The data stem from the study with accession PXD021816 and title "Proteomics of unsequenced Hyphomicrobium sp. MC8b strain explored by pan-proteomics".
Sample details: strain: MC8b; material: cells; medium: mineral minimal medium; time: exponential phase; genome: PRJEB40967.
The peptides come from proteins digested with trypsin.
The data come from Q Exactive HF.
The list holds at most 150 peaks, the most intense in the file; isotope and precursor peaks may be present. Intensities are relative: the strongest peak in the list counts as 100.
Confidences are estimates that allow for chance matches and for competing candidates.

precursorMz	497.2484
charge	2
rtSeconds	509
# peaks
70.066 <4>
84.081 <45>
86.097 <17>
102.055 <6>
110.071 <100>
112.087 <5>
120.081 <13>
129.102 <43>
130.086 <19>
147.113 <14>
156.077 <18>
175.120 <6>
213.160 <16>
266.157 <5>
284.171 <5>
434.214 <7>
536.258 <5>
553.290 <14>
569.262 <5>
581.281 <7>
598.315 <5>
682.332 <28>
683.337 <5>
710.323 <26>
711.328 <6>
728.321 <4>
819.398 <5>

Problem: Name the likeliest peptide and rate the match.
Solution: RYNFEHK [95%]

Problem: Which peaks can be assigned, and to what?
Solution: immonium H (110.071), immonium K-NH3 (84.081), y1-H2O (129.102), a5 (682.332), b5 (710.323), y1-NH3 (130.086), a4 (553.290), y1 (147.113), immonium F (120.081), b3 (434.214), b4 (581.281), immonium E (102.055), b5 iso1 (711.328), y2 (284.171), a5 iso1 (683.337), immonium R-NH3 (112.087)